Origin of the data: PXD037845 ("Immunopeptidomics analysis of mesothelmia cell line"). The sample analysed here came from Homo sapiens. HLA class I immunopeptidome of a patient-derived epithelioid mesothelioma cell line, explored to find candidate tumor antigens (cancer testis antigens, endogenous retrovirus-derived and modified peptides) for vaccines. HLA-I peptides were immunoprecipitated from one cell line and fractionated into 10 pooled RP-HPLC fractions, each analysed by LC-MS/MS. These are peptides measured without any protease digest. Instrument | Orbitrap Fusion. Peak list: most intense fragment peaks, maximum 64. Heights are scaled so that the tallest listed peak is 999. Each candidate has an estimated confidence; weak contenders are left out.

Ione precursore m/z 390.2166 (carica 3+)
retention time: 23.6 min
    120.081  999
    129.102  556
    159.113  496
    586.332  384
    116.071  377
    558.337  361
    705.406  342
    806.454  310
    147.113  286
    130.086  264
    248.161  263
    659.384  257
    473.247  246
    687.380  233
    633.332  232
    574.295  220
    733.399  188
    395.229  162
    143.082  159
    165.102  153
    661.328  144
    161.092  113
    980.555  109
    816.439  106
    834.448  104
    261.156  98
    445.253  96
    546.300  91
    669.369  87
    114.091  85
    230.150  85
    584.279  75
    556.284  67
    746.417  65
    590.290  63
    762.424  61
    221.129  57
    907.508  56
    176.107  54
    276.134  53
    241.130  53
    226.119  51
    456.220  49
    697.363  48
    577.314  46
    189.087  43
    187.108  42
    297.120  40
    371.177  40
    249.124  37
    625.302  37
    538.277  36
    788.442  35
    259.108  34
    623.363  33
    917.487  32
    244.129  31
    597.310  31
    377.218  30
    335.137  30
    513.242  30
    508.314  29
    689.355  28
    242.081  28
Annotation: 147.113: y1+ +K, 248.161: y2+ +T, 395.229: y3+ +F, 508.314: y4+ +I, 980.555: y9+, 189.087: b2+ +ST, 590.290: b6+, 661.328: b7+ +A, 129.102: y1-H2O+, 130.086: y1-NH3+, 230.150: y2-H2O+, 116.071: y2-NH3++, 377.218: y3-H2O+, 161.092: a2+, 633.332: a7+, 120.081: immonium F
Likeliest peptide: STTRSGAIFTK
P(correct): 0.99
Mods: none
Chemical formula: C50H85N15O17
Calculated monoisotopic mass: 1167.6248 Da
Observed mass: 1167.628 Da
Order not shown by the fragments: S1-T2, T3-G6